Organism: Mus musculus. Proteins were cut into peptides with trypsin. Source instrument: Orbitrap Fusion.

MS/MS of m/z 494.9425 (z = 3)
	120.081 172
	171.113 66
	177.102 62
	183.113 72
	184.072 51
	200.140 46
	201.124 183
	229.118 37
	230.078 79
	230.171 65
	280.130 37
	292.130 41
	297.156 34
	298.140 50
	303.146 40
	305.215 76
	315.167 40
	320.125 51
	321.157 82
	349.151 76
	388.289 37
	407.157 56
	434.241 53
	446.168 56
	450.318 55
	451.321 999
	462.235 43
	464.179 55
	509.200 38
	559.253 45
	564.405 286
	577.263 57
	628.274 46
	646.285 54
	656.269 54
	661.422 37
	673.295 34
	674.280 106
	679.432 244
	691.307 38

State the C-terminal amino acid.
Lysine (K)

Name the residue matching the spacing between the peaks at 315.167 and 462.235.
The spacing of 147.068 matches phenylalanine (F), whose residue mass is 147.068.

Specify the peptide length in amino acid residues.
The peptide is 11 residues long.

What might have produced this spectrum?
  IGSGFDNIDIK[TMTpro]: 99%

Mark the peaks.
ion	m/z
y1	451.321
y2	564.405
y3	679.432
int. ID-CO	201.124
Imm-F	120.081
b7-NH3	674.280
int. DN	230.078
int. GSGF	349.151
tag ion	305.215
b2	171.113
b6	577.263
int. SGFD	407.157
a5	434.241
int. GFD	320.125
b6-H2O	559.253
b5	462.235
int. SGF	292.130
b4	315.167
b7	691.307
y3-H2O	661.422
int. ID	229.118
b4-H2O	297.156
b7-H2O	673.295

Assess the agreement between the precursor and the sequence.
The m/z should be 494.9423 in theory, so the error is +0.4 ppm.

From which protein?
C-terminal-binding protein 1 (Ctbp1, O88712), residues 98 to 108.